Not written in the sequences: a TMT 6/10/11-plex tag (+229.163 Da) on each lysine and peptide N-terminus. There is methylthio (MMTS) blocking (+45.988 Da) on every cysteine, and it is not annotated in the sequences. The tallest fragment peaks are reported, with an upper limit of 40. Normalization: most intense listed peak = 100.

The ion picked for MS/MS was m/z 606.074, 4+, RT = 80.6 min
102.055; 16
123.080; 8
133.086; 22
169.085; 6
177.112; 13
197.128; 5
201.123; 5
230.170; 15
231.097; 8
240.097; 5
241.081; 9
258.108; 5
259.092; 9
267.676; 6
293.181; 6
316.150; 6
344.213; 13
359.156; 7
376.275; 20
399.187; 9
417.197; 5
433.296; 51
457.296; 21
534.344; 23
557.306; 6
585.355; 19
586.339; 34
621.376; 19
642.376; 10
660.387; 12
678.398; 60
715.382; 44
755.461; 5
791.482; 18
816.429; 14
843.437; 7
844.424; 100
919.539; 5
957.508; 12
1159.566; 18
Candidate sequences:
1. NLQ(+0.98)EEISDLTEQLGSTGK (0.90)
Modifications: deamidation on Q3; Chemical formula: C97[13C]8H175N23[15N]2O39; Intensity explained: 83%; Source protein: Myosin-7 (Myh7, Q91Z83); Location: 1504-1521; Observed mass: 2420.267 Da
Fragment ions: 102.055 is Imm-E | 201.123 is int. IS | 230.170 is whole tag | 231.097 is int. TE | 240.097 is int. EQ-H2O | 241.081 is int. Q(+0.98)E-H2O | 258.108 is int. EQ | 259.092 is int. Q(+0.98)E | 267.676 is y3++ | 316.150 is int. ISD | 344.213 is b1+ | 359.156 is int. TEQ | 376.275 is y1+ | 417.197 is int. SDLT | 433.296 is y2+ | 457.296 is b2+ | 534.344 is y3+ | 586.339 is b3+ | 621.376 is y4+ | 660.387 is y5-H2O+ | 678.398 is y5+ | 715.382 is b4+ | 791.482 is y6+ | 816.429 is a5+ | 844.424 is b5+ | 919.539 is y7+ | 957.508 is b6+ | 1159.566 is b8+

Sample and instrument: Biological source: Mus musculus. Sample conditions: strain: C57BL/6J; material: quadriceps muscle; extract: TiO2 phosphopeptide enrichment (acetyl-lysine flow-through); sex: female; mixed groups: young, aged, aged + Corylin, pooled reference. The proteins had been digested by trypsin. Analysis was carried out on Orbitrap Fusion Lumos.